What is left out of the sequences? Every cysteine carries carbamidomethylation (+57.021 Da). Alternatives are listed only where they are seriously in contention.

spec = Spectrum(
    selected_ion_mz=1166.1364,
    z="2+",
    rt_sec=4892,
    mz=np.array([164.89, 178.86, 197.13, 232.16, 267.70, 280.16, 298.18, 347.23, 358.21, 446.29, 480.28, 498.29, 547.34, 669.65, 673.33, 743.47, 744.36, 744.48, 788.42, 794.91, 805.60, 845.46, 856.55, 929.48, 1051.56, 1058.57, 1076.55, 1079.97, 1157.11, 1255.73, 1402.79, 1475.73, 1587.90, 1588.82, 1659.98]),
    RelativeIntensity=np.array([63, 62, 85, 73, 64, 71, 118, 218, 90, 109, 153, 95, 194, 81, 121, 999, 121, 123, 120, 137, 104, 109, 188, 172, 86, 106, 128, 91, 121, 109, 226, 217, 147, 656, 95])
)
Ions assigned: y3 = 347.23 | y4 = 446.29 | y5 = 547.34 | y7 = 743.47 | y8 = 856.55 | y12 = 1255.73 | y13 = 1402.79 | y15 = 1587.90 | y20^2 = 1058.57 | b4 = 358.21 | b6 = 673.33 | b7 = 744.36 | b9 = 929.48 | b10 = 1076.55 | b14 = 1475.73 | b15 = 1588.82 | b15^2 = 794.91 | precursor-H2O^2 = 1157.11 | int(PV) = 197.13 | int(PVT-H2O) = 280.16 | int(PVT) = 298.18 | int(PVTVT) = 498.29
Sequence: SKAAWEAGKFGNEVIPVTVTVK
Probability correct: 99%
Alternatives: none
Calculated mass: 2330.2634 Da; Share of listed intensity explained: 78%; Backbone bonds with an ion: 11 of 21; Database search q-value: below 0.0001; Protein match: Acetyl-CoA acetyltransferase, mitochondrial (ACAT1, P24752); Residues: 222-243; Species: Homo sapiens; Order not shown by the fragments: S1-K2, W5-E6, G8-K9, G11-V14, P16-V17, T20-K22

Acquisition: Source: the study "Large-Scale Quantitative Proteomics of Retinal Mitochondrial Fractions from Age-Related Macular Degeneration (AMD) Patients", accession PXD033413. Organism(s): Homo sapiens. Sample details: material: retinal pigment epithelium, organelle-enriched fraction; clinical group: no AMD (Minnesota Grading System stage 1). Enzyme used for proteolysis: trypsin. The experiment used Orbitrap Fusion Lumos as its mass spectrometer.